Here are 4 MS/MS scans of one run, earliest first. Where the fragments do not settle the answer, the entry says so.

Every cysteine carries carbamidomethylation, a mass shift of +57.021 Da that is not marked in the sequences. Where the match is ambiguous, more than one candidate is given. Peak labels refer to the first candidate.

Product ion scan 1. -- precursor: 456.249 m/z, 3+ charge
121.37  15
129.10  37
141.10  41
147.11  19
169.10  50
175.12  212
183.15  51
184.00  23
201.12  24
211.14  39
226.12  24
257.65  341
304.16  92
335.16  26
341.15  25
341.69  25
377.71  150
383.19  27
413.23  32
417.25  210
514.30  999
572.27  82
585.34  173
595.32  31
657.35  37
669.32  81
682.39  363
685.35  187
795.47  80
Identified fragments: y1 at 175.12, y2 at 304.16, y3 at 417.25, y4 at 514.30, y4++ at 257.65, PL-CO internal at 183.15, PL internal at 211.14
Best candidate: NPDNRRVPLER isolated at M+1 (confidence 45%) or something unlisted (confidence 55%)

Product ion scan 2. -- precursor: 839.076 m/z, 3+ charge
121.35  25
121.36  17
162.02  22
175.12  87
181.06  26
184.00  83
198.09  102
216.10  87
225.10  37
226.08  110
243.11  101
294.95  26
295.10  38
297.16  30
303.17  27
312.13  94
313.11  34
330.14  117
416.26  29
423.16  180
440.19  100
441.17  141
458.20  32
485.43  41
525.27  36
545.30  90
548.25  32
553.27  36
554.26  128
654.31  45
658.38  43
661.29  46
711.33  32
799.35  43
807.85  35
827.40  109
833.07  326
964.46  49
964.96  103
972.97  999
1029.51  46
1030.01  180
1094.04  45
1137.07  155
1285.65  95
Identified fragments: y1 at 175.12, y2 at 303.17, y3 at 416.26, y4 at 545.30, y5 at 658.38, y11++ at 654.31, y12++ at 711.33, y17++ at 972.97, y18++ at 1029.51, y20++ at 1137.07, b2 at 243.11, b3 at 330.14, y17-NH3++ at 964.46, b2-H2O at 225.10, b2-NH3 at 226.08, b3-H2O at 312.13, b3-NH3 at 313.11, b4-H2O at 440.19, b4-NH3 at 441.17, b5-H2O at 553.27, b5-NH3 at 554.26, parent-H2O+++ at 833.07, SQ-H2O internal at 198.09, SQ internal at 216.10, y17-NH3++ isotope at 964.96
Best candidate: QNSQLPAQVQNGPSQEELEIQR + a sodium ion in place of a proton (+21.982 Da) (site open) (confidence 90%)
From protein: Protein enabled homolog (ENAH, Q8N8S7) | Position in protein: 123-144 | Organism: Homo sapiens

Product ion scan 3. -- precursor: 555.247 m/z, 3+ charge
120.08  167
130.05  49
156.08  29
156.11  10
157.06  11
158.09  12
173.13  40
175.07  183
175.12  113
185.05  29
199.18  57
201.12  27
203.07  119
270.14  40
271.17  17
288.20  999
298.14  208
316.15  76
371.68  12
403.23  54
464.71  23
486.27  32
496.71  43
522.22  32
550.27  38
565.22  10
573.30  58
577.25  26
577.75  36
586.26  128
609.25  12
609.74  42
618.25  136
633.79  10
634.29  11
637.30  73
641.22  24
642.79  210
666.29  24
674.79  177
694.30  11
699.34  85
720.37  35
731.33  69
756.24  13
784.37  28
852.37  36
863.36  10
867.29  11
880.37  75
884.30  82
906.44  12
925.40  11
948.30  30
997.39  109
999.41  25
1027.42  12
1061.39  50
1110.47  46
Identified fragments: y1 at 175.12, y2 at 288.20, y3 at 403.23, y4 at 550.27, y5 at 637.30, y6 at 784.37, y10++ at 618.25, y11++ at 674.79, y12++ at 731.33, b2 at 203.07, b3 at 316.15, b6 at 694.30, b8 at 880.37, y1-NH3 at 158.09, y2-NH3 at 271.17, y4-CH4SO at 486.27, y5-CH4SO at 573.30, y6-CH4SO at 720.37, y8-CH4SO at 906.44, y10-CH4SO++ at 586.26, y10-H2O++ at 609.25, y10-NH3++ at 609.74, y11-CH4SO++ at 642.79, y12-CH4SO++ at 699.34, b2-H2O at 185.05, b3-H2O at 298.14, a2 at 175.07, a8 at 852.37, SL-CO internal at 173.13, SL internal at 201.12, imm. F at 120.08
Best candidate: DSLLQDGEFSM[Oxidation]DLR with a sodium ion in place of a proton (+21.982 Da) (unlocalised) (confidence 90%)
From protein: Profilin-1 (PFN1, P07737) | Position in protein: 76-89 | Organism: Homo sapiens

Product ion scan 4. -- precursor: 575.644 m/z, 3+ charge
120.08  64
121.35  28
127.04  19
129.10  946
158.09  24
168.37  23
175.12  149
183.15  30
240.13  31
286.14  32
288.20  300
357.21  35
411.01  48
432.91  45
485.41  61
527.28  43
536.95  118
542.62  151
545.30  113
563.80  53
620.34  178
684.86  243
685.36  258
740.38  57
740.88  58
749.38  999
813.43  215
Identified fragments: y1 at 175.12, y2 at 288.20, y6 at 813.43, y9++ at 563.80, y10++ at 620.34, y11++ at 684.86, y12++ at 749.38, y13+++ at 542.62, b3 at 357.21, y1-NH3 at 158.09, y12-H2O++ at 740.38, y12-NH3++ at 740.88, imm. F at 120.08, y11++ isotope at 685.36
Best candidate: VKEEIIEAFVQELR, carrying a sodium ion in place of a proton (+21.982 Da) at an undetermined site (confidence 90%)
From protein: Vasodilator-stimulated phosphoprotein (VASP, P50552) | Position in protein: 362-375 | Organism: Homo sapiens

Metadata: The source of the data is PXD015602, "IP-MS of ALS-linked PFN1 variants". The sample was obtained from Homo sapiens. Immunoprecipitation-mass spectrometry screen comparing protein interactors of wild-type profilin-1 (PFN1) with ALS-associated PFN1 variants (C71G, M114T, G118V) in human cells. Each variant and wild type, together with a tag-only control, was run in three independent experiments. Digested with trypsin. Peptides were fragmented with HCD and the spectra were recorded on Q Exactive.